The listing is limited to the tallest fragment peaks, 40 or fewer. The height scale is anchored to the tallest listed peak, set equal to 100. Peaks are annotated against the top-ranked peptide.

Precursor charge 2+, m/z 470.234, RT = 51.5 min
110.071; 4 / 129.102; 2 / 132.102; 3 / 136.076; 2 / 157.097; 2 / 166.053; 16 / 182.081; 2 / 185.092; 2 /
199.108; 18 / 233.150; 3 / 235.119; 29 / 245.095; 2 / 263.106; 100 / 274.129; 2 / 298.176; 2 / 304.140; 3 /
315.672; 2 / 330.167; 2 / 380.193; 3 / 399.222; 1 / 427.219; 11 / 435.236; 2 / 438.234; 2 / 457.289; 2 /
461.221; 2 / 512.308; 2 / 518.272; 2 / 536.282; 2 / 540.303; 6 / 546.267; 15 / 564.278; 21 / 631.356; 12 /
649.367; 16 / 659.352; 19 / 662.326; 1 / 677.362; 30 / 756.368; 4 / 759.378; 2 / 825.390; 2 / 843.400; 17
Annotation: 110.071 H immonium, 157.097 int. PS-CO, 166.053 y1+, 185.092 int. PS, 199.108 y2-CH4SO+, 235.119 b2+, 245.095 y2-H2O+, 263.106 y2+, 298.176 int. PSL, 304.140 b3-H2O+, 330.167 int. SLE, 427.219 int. PSLE, 435.236 b4+, 438.234 prec-CH4SO++, 536.282 a5+, 540.303 int. PSLEI, 546.267 b5-H2O+, 564.278 b5+, 649.367 a6+, 659.352 b6-H2O+, 677.362 b6+
Ranked matches:
#1 HPSLEIPM(ox) [99%]
PTMs: oxidation on M8 | Matched intensity: 82% | Bonds covered: 5 of 7 | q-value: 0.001 | Order not fixed by the main ion series: H1-P2, S3-L4

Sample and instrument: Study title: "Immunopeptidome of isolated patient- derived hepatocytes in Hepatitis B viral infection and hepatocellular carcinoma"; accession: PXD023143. The biological material was derived from Homo sapiens. Sample details: extract: HLA-I bound peptides (immunoprecipitation). Digestion: none; peptides measured without protease treatment. The instrument was Orbitrap Fusion Lumos, and the fragmentation method was HCD.